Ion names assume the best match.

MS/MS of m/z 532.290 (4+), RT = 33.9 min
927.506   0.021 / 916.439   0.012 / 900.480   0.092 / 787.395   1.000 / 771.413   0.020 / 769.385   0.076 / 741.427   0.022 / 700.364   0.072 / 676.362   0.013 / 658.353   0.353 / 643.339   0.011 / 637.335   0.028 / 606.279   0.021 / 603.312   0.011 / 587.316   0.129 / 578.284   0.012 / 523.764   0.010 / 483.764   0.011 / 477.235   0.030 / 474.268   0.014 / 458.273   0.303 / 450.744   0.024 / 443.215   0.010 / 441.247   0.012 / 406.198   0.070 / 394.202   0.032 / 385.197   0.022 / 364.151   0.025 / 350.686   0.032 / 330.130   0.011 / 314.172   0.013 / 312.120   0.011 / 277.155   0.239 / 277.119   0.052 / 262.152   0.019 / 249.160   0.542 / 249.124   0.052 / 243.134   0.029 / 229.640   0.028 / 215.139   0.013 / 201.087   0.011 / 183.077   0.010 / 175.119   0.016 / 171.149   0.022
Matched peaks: 771.413 y14++ | 643.339 y17+++ | 676.362 y18+++ | 171.149 a2
Peptide candidates:
1. VVEEKPQVIASQEKDGLEK 0.60
2. other 0.40
Neutral mass: 2125.131 Da
Apparently also in the isolation window: YLEAEPVSR (2+, m/z 532.28): 175.119 y1 | 262.152 y2 | 277.155 b2 | 406.198 b3 | 458.273 y4 | 477.235 b4 | 587.316 y5 | 606.279 b5 | 658.353 y6 | 787.395 y7 | 900.480 y8

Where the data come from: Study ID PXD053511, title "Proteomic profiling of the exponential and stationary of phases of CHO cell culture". The sample derives from Cricetulus griseus. Sample details: strain: CHO-K1GS (non-antibody producing); material: cell pellet; medium: CD FortiCHO with 4 mM L-glutamine; treatment: cycloheximide before harvest; dose: 100 µg/ml for 5 min; time: 96 h (exponential phase). The proteins had been digested by trypsin. The spectra come from Orbitrap Eclipse, and fragmentation was by HCD.